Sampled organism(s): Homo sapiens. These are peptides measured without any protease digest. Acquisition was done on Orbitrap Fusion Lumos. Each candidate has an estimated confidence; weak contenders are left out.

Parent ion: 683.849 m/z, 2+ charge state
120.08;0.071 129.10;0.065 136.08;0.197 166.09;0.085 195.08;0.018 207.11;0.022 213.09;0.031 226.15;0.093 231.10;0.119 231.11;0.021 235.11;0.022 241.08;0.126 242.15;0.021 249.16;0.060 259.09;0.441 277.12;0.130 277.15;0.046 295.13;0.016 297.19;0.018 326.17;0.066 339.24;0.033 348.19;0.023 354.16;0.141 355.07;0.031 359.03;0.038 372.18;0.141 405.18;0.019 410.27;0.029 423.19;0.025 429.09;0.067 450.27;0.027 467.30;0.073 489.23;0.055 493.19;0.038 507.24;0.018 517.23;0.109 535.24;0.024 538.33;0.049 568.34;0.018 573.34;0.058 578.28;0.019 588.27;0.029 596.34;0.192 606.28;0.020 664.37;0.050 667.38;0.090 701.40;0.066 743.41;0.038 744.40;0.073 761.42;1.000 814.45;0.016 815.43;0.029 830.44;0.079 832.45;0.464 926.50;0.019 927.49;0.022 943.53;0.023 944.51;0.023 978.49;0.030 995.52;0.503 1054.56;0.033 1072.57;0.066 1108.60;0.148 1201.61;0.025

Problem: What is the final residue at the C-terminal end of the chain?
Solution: F = phenylalanine.

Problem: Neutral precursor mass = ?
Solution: 1365.683 Da, where the mass equals 2 times (m/z − 1.00728).

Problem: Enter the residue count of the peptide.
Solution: The peptide is 11 residues long.

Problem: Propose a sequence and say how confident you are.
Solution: EEIYAPKLQEF
P(correct): 0.99

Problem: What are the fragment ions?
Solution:
120.08,F immonium
136.08,Y immonium
166.09,y1
207.11,internal YA-CO
226.15,internal PK
231.10,a2
235.11,internal YA
241.08,b2-H2O
242.15,internal LQ
249.16,internal IY-CO
259.09,b2
277.12,y2-H2O
277.15,internal IY
295.13,y2
297.19,internal APK
339.24,internal PKL
348.19,internal IYA
354.16,b3-H2O
372.18,b3
405.18,y3-H2O
410.27,internal APKL
423.19,y3
467.30,internal PKLQ
507.24,a4
517.23,b4-H2O
535.24,b4
578.28,a5
588.27,b5-H2O
596.34,internal PKLQE
606.28,b5
664.37,y5
743.41,y6-H2O
744.40,y6-NH3
761.42,y6
814.45,y7-H2O
815.43,y7-NH3
832.45,y7
926.50,b8-H2O
944.51,b8
978.49,y8-NH3
995.52,y8
1054.56,b9-H2O
1072.57,b9
1108.60,y9
1201.61,b10